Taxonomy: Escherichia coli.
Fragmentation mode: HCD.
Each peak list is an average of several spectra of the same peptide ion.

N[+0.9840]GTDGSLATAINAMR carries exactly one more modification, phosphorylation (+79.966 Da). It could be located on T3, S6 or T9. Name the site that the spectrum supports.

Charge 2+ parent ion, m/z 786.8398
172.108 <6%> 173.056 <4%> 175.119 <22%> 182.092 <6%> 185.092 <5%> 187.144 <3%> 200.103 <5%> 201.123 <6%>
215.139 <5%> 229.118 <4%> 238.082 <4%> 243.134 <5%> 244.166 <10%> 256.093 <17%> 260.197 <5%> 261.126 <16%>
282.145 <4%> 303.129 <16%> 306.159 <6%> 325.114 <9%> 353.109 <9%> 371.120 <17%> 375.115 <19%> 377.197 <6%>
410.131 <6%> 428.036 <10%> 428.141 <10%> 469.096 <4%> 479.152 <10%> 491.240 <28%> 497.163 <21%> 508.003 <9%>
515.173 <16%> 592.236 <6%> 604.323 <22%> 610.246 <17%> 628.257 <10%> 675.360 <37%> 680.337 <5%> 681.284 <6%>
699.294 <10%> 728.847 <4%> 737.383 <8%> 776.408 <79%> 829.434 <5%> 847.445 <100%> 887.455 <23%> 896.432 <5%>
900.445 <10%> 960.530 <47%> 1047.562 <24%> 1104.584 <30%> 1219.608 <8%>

The signal assigned to y10 at 1047.562, y11 at 1104.584 and y12 at 1219.608 is compatible with T3 and not with S6. The evidence from y7 at 776.408, y8 at 847.445 and y9 at 960.530 fits T3 and not T9. T3 is the site: N[+0.9840]GT[+79.9663]DGSLATAINAMR.

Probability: 0.99
Ions assigned: y1 (175.119); y2 (306.159); y3 (377.197); y4 (491.240); y5 (604.323); y6 (675.360); y7 (776.408); y8 (847.445); y9 (960.530); y10 (1047.562); y11 (1104.584); y12 (1219.608); b2 (173.056); b4 (469.096); y8-H2O (829.434); y14-H3PO4(2+) (680.337); b3-H3PO4 (256.093); b4-H3PO4 (371.120); b5-H3PO4 (428.141); b6-H3PO4 (515.173); b7-H3PO4 (628.257); b8-H3PO4 (699.294); int SL (201.123)